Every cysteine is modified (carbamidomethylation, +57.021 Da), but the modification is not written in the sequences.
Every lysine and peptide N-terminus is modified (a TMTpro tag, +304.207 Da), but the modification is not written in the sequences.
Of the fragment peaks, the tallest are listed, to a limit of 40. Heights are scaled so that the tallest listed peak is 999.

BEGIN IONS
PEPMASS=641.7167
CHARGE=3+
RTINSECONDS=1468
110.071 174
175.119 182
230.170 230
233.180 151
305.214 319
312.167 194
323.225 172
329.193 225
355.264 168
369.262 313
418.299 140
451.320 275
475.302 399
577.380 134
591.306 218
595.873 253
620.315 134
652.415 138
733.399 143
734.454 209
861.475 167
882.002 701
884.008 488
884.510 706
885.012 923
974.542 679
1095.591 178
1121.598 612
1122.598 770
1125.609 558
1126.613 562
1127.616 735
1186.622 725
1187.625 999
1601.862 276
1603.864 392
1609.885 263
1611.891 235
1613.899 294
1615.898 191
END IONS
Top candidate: KPDLQIYQPGR
Chance of being right: 0.99
Mods: only the fixed ones
Theoretical neutral mass: 1922.1235 Da
Matched intensity: 32%
Backbone bonds with an ion: 6 of 10
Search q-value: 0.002
Source protein: Telomerase-binding protein EST1A (Smg6, P61406)
Protein positions: 139-149
Organism: Mus musculus
Precursor neutral mass: 1922.128 Da
Order not fixed by the main ion series: P2-D3, L4-Q5, Y7-Q8, P9-G10
Fragment ions: 175.119 -> y1, 329.193 -> y3, 620.315 -> y5, 733.399 -> y6, 974.542 -> y8, 1186.622 -> y10, 369.262 -> b1 2+, 475.302 -> b3 2+, 595.873 -> b5 2+, 652.415 -> b6 2+, 312.167 -> y3-NH3, 305.214 -> cleaved tag, 1187.625 -> y10 13C

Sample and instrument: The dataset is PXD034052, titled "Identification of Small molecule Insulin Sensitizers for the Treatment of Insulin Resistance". The specimen is from Mus musculus. Proteolytic enzyme: trypsin. Acquisition details: instrument Orbitrap Eclipse, fragmentation HCD.